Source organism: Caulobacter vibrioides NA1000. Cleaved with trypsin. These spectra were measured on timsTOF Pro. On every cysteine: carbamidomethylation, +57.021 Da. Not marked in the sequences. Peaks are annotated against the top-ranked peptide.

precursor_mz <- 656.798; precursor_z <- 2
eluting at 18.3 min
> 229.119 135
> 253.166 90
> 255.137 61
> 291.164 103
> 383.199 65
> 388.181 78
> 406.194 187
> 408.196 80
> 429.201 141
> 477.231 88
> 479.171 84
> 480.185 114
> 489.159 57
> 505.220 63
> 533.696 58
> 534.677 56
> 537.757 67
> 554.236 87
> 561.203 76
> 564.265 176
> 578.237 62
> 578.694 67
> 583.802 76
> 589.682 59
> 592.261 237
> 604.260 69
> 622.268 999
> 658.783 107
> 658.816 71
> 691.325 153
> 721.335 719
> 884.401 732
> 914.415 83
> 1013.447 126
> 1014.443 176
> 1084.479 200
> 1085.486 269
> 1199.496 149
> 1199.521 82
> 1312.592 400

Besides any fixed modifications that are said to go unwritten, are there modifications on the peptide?
No reportable modification.

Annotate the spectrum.
291.164 is y(3) +GSK; 406.194 is y(4) +D; 622.268 is y(6) +SE; 721.335 is y(7) +V; 884.401 is y(8) +Y; 1013.447 is y(9) +E; 1084.479 is y(10) +A; 1199.496 is y(11) +D; 229.119 is b(2) +LD; 429.201 is b(4) +AE; 592.261 is b(5) +Y; 691.325 is b(6) +V; 388.181 is y(4)-H2O; 604.260 is y(6)-H2O; 564.265 is a(5); 1312.592 is p; 1085.486 is y(10) isotope

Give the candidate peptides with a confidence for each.
* LDAEYVSEDGSK	secure